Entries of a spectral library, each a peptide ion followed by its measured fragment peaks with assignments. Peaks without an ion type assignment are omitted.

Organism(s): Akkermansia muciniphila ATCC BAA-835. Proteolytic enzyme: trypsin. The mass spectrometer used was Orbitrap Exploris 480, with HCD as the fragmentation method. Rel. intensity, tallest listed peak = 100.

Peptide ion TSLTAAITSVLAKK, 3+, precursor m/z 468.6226
1. '115.087','3' (internal AA-CO)
2. '129.102','21' (y1-H2O)
3. '130.087','3' (y1-NH3)
4. '143.081','14' (internal AA)
5. '145.097','13' (internal TA-CO)
6. '147.113','10' (y1)
7. '157.133','6' (internal AI-CO)
8. '159.113','5' (internal SV-CO)
9. '161.092','56' (a2)
10. '171.077','9' (b2-H2O)
11. '173.092','19' (internal TA)
12. '173.128','16' (internal SL-CO)
13. '185.129','3' (internal AI)
14. '187.108','2' (internal SV)
15. '187.144','12' (internal LT-CO)
16. '189.087','43' (b2)
17. '197.129','10' (internal LT-H2O)
18. '200.140','9' (internal AK)
19. '201.124','9' (internal SL)
20. '215.139','14' (internal LT)
21. '244.129','23' (internal TAA)
22. '256.164','4' (internal AAI)
23. '268.166','12' (internal LTA-H2O)
24. '270.146','4' (internal TSV-H2O)
25. '275.208','15' (y2)
26. '284.161','18' (b3-H2O)
27. '286.176','6' (internal LTA)
28. '288.155','3' (internal TSV)
29. '300.192','4' (internal SVL)
30. '302.171','7' (b3)
31. '313.223','4' (internal LAK)
32. '323.217','4' (y6^2)
33. '329.219','8' (y3-NH3)
34. '346.245','18' (y3)
35. '357.213','19' (internal LTAA)
36. '373.210','3' (internal SLTA)
37. '373.743','10' (y7^2)
38. '385.209','4' (b4-H2O)
39. '401.240','5' (internal ITSV)
40. '403.219','3' (b4)
41. '430.284','8' (y8^2)
42. '442.298','2' (y4-NH3)
43. '456.245','6' (b5-H2O)
44. '456.795','3' (y9-H2O^2)
45. '459.329','31' (y4)
46. '465.804','14' (y9^2)
47. '474.258','3' (b5)
48. '492.317','2' (y10-H2O^2)
49. '501.323','20' (y10^2)
50. '527.282','20' (b6-H2O)
51. '542.842','5' (y11-H2O^2)
52. '545.293','13' (b6)
53. '551.846','34' (y11^2)
54. '558.398','18' (y5)
55. '599.383','4' (y12-H2O^2)
56. '608.389','15' (y12^2)
57. '640.366','6' (b7-H2O)
58. '642.900','5' (y13-H2O^2)
59. '645.430','47' (y6)
60. '651.904','9' (y13^2)
61. '658.372','4' (b7)
62. '728.465','4' (y7-H2O)
63. '746.477','100' (y7)
64. '841.553','3' (y8-H2O)
65. '859.562','39' (y8)
66. '912.589','3' (y9-H2O)
67. '930.600','41' (y9)
68. '1001.635','31' (y10)
69. '1102.689','13' (y11)
Probability correct: 0.99

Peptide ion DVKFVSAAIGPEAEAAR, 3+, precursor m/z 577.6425
1. '102.055','7' (imm. E)
2. '120.081','25' (imm. F)
3. '175.119','24' (y1)
4. '187.107','7' (a2)
5. '284.125','13' (internal GPE)
6. '317.193','11' (y3)
7. '363.182','5' (y7-H2O^2)
8. '372.188','56' (y7^2)
9. '400.699','14' (y8^2)
10. '429.211','6' (y4-NH3)
11. '446.234','19' (y4)
12. '490.263','6' (b4)
13. '517.273','50' (y5)
14. '571.632','8' (parent-H2O^3)
15. '589.338','10' (b5)
16. '628.302','11' (y6-H2O)
17. '646.316','38' (y6)
18. '658.354','7' (b6-H2O)
19. '676.368','6' (b6)
20. '743.369','81' (y7)
21. '747.404','21' (b7)
22. '800.393','100' (y8)
23. '818.442','38' (b8)
24. '913.477','11' (y9)
Probability correct: 0.99

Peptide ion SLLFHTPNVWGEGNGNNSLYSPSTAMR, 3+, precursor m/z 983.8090
1. '110.071','29' (imm. H)
2. '120.081','22' (imm. F)
3. '136.076','15' (imm. Y)
4. '159.091','17' (imm. W)
5. '175.119','20' (y1)
6. '201.124','12' (b2)
7. '244.094','11' (internal GEG)
8. '662.329','78' (y6)
9. '699.381','31' (b6)
10. '749.362','79' (y7)
11. '853.417','17' (b16-H2O^2)
12. '910.464','13' (b8)
13. '912.426','100' (y8)
14. '1009.549','37' (b9)
15. '1025.513','35' (y9)
16. '1112.537','28' (y10)
17. '1117.508','12' (y21-NH3^2)
18. '1195.619','24' (b10)
19. '1226.580','14' (y11)
20. '1252.651','9' (b11)
21. '1381.695','12' (b12)
22. '1397.656','9' (y13)
Probability correct: 0.99